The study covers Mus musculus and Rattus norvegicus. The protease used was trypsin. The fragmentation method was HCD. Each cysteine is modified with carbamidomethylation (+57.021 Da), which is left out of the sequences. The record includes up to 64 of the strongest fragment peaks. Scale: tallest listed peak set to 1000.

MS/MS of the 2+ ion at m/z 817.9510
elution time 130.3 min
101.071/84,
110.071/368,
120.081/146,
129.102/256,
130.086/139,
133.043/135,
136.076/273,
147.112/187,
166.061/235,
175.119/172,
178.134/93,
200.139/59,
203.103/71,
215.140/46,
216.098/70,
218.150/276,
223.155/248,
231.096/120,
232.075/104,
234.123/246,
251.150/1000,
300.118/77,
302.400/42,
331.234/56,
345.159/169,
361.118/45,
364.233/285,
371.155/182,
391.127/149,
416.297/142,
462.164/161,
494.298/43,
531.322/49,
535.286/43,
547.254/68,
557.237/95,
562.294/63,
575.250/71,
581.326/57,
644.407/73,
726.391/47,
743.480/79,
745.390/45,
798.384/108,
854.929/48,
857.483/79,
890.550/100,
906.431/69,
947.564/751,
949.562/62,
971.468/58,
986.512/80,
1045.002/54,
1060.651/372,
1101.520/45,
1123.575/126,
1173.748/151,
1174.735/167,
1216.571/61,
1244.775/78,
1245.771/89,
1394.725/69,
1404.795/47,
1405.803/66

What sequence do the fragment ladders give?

The uncharged mass of the precursor at m/z 817.9510 (2+) is 1633.887 Da.

Reading from the C-terminal end, the y series starts at water plus a proton (19.018):
y1 175.119: +156.101 = R
y3 416.297: +241.178 = perhaps K + L/I (order unknown)
y4 531.322: +115.025 = D
y5 644.407: +113.085 = L/I
y6 743.480: +99.073 = V
y7 890.550: +147.070 = F
y8 947.564: +57.014 = G
y9 1060.651: +113.087 = L/I
y10 1173.748: +113.097 = L/I
y11 1244.775: +71.027 = A
y12 1404.795: +160.020 = C(+57.02)
End of the y ladder to MH+: 230.10 = perhaps E + T, or M + V (order unknown)

Reading from the N-terminal end, the b series starts at a proton (1.007):
b2 231.096: +230.089 = perhaps E + T (order unknown)
b3 391.127: +160.031 = C(+57.02)
b4 462.164: +71.037 = A
b5 575.250: +113.086 = L/I

Reading, N- to C-terminus: <230.089>CALLGFVLD<241.178>R (unresolved stretches are given as masses). I and L are not distinguished.

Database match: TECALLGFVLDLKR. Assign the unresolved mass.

230.089: TE, 230.090 by calculation
241.178: LK, 241.179 by calculation
Peptide mass: 1633.886 Da (calculated).

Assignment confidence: secure
Annotated peaks: 120.081 F immonium; 133.043 C(cam) immonium; 175.119 y1; 203.103 a2; 231.096 b2; 345.159 int. CAL; 361.118 int. ECA; 391.127 b3; 416.297 y3; 462.164 b4; 531.322 y4; 547.254 a5; 557.237 b5-H2O; 575.250 b5; 644.407 y5; 743.480 y6; 890.550 y7; 947.564 y8; 1060.651 y9; 1173.748 y10; 1174.735 y10 iso1; 1244.775 y11; 1245.771 y11 iso1; 1404.795 y12; 1405.803 y12 iso1